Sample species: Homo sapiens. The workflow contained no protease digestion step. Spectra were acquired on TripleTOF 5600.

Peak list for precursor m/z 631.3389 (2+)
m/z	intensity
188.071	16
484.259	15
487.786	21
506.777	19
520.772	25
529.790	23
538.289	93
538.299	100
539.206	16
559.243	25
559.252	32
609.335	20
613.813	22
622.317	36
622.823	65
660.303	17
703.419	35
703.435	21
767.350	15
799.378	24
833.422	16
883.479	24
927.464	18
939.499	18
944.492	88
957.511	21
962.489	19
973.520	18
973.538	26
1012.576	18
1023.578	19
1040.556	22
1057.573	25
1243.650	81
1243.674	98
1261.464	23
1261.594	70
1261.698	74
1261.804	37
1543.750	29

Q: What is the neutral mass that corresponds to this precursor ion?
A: In daltons, 1260.663, from (m/z − 1.00728) × 2.

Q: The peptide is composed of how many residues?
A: Its length is 10 residues.

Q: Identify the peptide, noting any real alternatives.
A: ASERDTRKLW
ID confidence: high, 99%

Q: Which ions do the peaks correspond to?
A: {"703.419": "y5", "487.786": "y7^2", "559.243": "b5", "660.303": "b6", "944.492": "b8", "1057.573": "b9", "957.511": "y7-17", "799.378": "b7-17", "927.464": "b8-17", "1040.556": "b9-17", "520.772": "b9-17^2", "622.823": "parent-17^2"}

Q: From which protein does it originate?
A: Origin recognition complex subunit 5 (ORC5, O43913), residues 245 to 254.

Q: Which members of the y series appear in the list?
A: y5 and y7.

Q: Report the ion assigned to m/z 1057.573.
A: The identity of the m/z 1057.573 peak is b9: the first 9 residues (ASERDTRKL), charge 1+.